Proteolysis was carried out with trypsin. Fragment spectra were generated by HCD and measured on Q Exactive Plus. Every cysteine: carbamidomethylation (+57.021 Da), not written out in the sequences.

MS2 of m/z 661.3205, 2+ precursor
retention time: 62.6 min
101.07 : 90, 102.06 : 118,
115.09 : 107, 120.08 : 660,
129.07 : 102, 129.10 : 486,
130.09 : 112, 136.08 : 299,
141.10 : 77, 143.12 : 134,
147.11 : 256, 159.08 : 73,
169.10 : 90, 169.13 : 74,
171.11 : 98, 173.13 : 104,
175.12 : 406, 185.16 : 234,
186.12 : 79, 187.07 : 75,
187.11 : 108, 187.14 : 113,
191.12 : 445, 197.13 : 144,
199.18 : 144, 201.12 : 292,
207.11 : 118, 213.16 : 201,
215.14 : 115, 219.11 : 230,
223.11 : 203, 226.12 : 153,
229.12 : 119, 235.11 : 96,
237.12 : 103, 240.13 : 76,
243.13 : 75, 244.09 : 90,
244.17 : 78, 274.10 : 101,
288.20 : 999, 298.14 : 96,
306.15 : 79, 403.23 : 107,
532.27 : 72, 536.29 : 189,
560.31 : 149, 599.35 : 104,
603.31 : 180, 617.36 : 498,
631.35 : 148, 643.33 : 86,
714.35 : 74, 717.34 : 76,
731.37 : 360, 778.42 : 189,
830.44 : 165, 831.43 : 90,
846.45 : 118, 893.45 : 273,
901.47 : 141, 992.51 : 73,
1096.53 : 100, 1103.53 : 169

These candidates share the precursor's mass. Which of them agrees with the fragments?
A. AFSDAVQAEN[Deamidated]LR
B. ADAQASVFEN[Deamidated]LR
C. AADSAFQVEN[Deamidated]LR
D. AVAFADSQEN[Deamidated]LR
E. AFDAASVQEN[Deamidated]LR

Answer: A (AFSDAVQAEN[Deamidated]LR). Matched b and y fragment ions: 11 for A, 6 for B, 4 for C, 5 for D and 6 for E.

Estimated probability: 99%
Peaks accounted for: 101.07 (Q immonium); 102.06 (E immonium); 120.08 (F immonium); 175.12 (y1); 191.12 (a2); 219.11 (b2); 274.10 (internal-SDA); 288.20 (y2); 306.15 (b3); 403.23 (y3); 532.27 (y4); 603.31 (y5); 714.35 (y6-NH3); 731.37 (y6); 830.44 (y7); 901.47 (y8); 1103.53 (y10)